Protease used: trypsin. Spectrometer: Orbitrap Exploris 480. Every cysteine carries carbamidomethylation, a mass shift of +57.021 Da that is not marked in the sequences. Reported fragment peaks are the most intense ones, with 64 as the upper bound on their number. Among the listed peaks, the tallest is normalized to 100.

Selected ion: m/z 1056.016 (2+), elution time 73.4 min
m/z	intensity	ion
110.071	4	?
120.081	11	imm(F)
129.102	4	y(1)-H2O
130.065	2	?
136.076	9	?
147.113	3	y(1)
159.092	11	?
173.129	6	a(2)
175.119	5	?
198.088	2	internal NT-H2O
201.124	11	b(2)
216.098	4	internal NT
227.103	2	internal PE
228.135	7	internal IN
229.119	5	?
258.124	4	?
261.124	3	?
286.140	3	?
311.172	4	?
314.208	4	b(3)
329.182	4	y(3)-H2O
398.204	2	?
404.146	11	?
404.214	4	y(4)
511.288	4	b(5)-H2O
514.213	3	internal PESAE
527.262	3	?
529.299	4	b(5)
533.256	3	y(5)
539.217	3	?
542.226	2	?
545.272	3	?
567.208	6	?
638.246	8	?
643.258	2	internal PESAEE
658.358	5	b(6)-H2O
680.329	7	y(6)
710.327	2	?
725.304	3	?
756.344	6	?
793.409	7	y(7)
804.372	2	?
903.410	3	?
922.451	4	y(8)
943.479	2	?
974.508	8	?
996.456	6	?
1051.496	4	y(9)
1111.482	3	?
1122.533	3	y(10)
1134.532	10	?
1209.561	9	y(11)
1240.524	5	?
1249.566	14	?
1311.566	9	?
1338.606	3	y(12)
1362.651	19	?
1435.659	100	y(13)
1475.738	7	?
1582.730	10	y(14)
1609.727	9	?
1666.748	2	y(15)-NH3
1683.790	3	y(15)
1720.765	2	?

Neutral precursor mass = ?
M = (m/z − 1.00728) × 2 = 2110.017 Da.

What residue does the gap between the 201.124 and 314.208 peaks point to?
Between the peaks lies a gap of 113.084, matching leucine or isoleucine (L/I), for which the residue mass is 113.084.

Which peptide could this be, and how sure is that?
1. SLINTFPESAEELFEGAEK	99%

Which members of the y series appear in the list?
y1, y4, y5, y6, y7, y8, y9, y10, y11, y12, y13, y14 and y15.

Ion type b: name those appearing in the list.
b2, b3 and b5.

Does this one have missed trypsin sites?
Missed sites: 0.

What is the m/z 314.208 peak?
Ion b(3) is the peak at m/z 314.208: the first 3 residues (SLI), charge 1+.